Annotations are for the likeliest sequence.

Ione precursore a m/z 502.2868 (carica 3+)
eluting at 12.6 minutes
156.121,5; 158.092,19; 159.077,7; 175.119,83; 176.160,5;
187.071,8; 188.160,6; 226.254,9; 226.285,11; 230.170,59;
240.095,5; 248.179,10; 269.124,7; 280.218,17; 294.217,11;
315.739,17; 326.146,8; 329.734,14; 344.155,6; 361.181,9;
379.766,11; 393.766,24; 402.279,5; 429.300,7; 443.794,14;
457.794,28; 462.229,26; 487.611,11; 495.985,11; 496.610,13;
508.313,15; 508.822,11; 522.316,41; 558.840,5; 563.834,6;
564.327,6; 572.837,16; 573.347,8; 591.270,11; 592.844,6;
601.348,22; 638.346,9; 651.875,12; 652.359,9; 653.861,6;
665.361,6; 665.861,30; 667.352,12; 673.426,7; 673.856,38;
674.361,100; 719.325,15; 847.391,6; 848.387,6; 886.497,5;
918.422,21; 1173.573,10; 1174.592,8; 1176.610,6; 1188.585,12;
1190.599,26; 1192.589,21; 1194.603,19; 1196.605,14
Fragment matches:
  175.119 y(1)
  361.181 y(3)
  462.229 y(4)
  591.270 y(5)
  719.325 y(6)
  847.391 y(7)
  918.422 y(8)
  294.217 b(1)(2+)
  329.734 b(2)(2+)
  393.766 b(3)(2+)
  457.794 b(4)(2+)
  522.316 b(5)(2+)
  572.837 b(6)(2+)
  601.348 b(7)(2+)
  665.861 b(8)(2+)
  158.092 y(1)-NH3
  344.155 y(3)-NH3
  563.834 b(6)-H2O(2+)
  564.327 b(6)-NH3(2+)
  592.844 b(7)-NH3(2+)
  496.610 prec-NH3(3+)
  159.077 internal-TG
  187.071 internal-GE
  230.170 whole tag
  848.387 y(7) 13C
Proposed peptide: [TMT6plex]-K[TMT6plex]AQQETGER (99%)
Formula: C57[13C]8H111N17[15N]2O21
Matched intensity: 49%
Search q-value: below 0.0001
Source protein: Ankyrin repeat and LEM domain-containing protein 2 (ANKLE2, Q86XL3)
Measured neutral mass: 1503.839 Da
Order not fixed by the main ion series: none

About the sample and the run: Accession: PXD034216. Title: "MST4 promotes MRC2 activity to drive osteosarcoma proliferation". Sampled organism(s): Homo sapiens. Sample conditions: strain: SaOS-2; material: osteosarcoma cells; tmt mix: MST4 overexpression and empty vector control, three replicates each. Protease: trypsin. Mass spectrometer: Orbitrap Fusion. Fragmentation method: HCD.